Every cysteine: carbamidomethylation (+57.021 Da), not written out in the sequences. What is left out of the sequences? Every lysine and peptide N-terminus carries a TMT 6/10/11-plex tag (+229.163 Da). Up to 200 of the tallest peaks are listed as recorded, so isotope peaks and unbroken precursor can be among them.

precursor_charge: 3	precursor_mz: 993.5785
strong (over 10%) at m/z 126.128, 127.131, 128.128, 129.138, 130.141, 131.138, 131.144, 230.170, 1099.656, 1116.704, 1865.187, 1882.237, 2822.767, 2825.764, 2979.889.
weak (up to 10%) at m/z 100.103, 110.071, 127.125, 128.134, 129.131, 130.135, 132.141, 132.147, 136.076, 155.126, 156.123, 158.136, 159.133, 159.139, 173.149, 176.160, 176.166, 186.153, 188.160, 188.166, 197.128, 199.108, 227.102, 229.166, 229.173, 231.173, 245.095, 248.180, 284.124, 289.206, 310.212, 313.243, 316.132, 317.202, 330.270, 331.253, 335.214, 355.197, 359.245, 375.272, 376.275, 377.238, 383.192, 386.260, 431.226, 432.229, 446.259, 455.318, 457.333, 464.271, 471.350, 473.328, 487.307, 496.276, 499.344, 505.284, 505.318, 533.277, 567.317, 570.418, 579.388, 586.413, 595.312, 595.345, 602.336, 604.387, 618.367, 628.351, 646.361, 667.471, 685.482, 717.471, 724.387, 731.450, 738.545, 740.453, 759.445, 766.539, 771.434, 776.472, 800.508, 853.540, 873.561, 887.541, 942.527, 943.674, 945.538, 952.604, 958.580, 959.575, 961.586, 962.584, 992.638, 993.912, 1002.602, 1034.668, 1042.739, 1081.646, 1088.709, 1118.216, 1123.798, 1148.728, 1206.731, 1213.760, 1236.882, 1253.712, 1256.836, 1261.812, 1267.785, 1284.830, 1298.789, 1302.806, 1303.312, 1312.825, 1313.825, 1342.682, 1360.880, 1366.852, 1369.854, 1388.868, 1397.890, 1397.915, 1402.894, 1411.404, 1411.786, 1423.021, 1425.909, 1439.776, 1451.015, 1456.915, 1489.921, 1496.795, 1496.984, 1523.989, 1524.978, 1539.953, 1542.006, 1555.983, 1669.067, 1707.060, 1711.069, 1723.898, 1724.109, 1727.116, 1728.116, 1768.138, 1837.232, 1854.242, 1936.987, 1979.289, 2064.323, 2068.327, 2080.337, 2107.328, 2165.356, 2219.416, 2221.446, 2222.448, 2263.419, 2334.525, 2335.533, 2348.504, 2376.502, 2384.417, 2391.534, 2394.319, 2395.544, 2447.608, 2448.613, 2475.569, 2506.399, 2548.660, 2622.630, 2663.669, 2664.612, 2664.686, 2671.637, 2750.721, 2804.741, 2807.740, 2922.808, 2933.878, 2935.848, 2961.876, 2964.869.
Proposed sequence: FSMPGFKGEGPEVDVKLPK, 0.90
PTMs: only the fixed ones; Elemental formula: C127[13C]16H228N26[15N]4O35S; Precursor error: +0.5 ppm; Intensity explained: 37%; Order not fixed by the main ion series: P4-K7, G8-E9, P11-E12
Peak labels:
reporter	126.128
reporter	127.125
reporter	127.131
reporter	128.128
reporter	128.134
reporter	129.131
reporter	129.138
reporter	130.135
reporter	130.141
reporter	131.138
reporter	131.144
reporter 13C	132.141
reporter 13C	132.147
intact tag	230.170
intact tag 13C	231.173
y1-NH3	359.245
y1	376.275
b1	377.238
b2-H2O	446.259
y2-H2O	455.318
b2	464.271
y2	473.328
a3	567.317
y6++	579.388
y3	586.413
b3	595.312
y4	943.674
y5	1042.739
b7	1253.712
y7	1256.836
a9	1411.786
b9	1439.776
b10	1496.795
y10	1539.953
b14	1936.987
y16	2384.417
b17	2506.399

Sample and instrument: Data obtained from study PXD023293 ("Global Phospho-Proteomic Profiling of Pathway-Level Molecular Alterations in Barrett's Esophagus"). The sample was prepared from Homo sapiens. Experimental condition: material: esophageal biopsy; multiplexed: Barrett's esophagus, paired adjacent normal and non-Barrett's control biopsies. Digestion protease: trypsin. The mass spectrometer used for acquisition was Q Exactive HF-X. Where isotope peaks gave a fragment's charge, it was converted to its singly charged m/z.